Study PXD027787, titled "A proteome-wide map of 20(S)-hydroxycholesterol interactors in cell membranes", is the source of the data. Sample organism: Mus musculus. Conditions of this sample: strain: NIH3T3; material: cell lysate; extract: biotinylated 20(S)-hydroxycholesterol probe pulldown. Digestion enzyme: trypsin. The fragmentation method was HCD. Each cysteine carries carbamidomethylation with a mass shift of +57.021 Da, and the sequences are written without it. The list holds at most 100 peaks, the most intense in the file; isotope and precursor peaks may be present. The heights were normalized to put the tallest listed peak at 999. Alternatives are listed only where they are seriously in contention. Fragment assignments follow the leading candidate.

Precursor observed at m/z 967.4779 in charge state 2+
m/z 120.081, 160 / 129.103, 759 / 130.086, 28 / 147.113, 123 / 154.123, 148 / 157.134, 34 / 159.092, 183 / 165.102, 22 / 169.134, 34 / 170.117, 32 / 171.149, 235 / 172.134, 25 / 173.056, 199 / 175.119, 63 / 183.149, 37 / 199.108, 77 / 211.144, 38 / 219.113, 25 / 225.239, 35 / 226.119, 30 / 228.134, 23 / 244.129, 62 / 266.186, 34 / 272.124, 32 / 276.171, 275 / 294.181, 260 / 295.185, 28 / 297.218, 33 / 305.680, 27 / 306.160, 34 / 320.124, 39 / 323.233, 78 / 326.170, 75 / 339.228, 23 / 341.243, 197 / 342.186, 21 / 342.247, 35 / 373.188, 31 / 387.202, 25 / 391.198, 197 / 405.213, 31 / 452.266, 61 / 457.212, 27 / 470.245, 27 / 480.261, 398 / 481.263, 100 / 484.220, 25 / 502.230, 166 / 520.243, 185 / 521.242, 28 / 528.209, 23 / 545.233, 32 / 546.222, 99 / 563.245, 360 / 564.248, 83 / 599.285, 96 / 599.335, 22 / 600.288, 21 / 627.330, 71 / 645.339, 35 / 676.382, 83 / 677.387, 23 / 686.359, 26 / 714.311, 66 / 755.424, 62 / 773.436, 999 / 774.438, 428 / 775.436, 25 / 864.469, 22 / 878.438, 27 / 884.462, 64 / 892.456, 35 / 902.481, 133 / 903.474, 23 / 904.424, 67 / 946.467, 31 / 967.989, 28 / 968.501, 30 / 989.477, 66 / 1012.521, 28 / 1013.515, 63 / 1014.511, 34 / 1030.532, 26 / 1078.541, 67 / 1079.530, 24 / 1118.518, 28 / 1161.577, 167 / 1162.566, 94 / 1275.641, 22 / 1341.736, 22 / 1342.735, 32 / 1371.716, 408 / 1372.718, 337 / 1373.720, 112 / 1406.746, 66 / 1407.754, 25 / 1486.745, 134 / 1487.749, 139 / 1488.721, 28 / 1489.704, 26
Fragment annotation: 147.113 is y1+, 294.181 is y2+, 480.261 is y3+, 676.382 is y5+, 773.436 is y6+, 902.481 is y7+, 1030.532 is y8+, 1161.577 is y9+, 1371.716 is y11+, 686.359 is y11++, 1486.745 is y12+, 173.056 is b1+, 320.124 is b2+, 563.245 is b4+, 904.424 is b7+, 129.103 is y1-H2O+, 130.086 is y1-NH3+, 276.171 is y2-H2O+, 884.462 is y7-H2O+, 1012.521 is y8-H2O+, 1013.515 is y8-NH3+, 545.233 is b4-H2O+, 546.222 is b4-NH3+, 183.149 is int(PL-CO), 211.144 is int(PL), 244.129 is int(KD), 326.170 is int(DPL), 342.186 is int(PLM), 373.188 is int(LMQ), 391.198 is int(FKD), 457.212 is int(DPLM), 470.245 is int(PLMQ), 502.230 is int(LMQE), 599.285 is int(PLMQE), 627.330 is int(PPVWF), 120.081 is imm(F), 159.092 is imm(W), 295.185 is y2+ M+1, 481.263 is y3+ M+1, 564.248 is b4+ M+1, 600.288 is int(PLMQE) M+1, 677.387 is y5+ M+1, 774.438 is y6+ M+1, 775.436 is y6+ M+2, 1014.511 is y8-NH3+ M+1, 1372.718 is y11+ M+1, 1373.720 is y11+ M+2, 1487.749 is y12+ M+1
Peptide candidates:
1. (carb)-EFKDPLMQEPPVWFK - probable, 90%
Modified residues: carbamylation on the N-terminus | Formula: C92H132N20O24S | Monoisotopic mass: 1932.9444 Da | Error: -1.6 ppm | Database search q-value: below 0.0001 | Protein match: Sigma intracellular receptor 2 (Tmem97, Q8VD00) | Neutral mass: 1932.941 Da